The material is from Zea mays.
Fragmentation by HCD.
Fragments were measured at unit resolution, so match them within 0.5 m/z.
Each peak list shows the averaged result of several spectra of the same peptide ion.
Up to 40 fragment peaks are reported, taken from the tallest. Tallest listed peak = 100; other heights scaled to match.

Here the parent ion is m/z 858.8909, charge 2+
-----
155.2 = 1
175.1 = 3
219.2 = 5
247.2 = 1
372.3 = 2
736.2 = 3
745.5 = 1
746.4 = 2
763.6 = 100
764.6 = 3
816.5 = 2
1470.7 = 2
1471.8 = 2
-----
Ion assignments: {"372.3": "y3 +PQK", "745.5": "y6 +EDE", "816.5": "y7 +A", "1470.7": "y13", "736.2": "y13^2", "247.2": "b2 +M[Oxidation]V", "219.2": "a2", "1471.8": "y13 isotope"}
Ranked matches:
1. M[Oxidation]VPDSQNLAEDEPQK 90%
Modified residues: oxidation on M1
Share of listed intensity explained: 14%
Bonds covered: 4 of 14
Order not shown by the fragments: M1-V2, P3-L8, E10-E12, P13-K15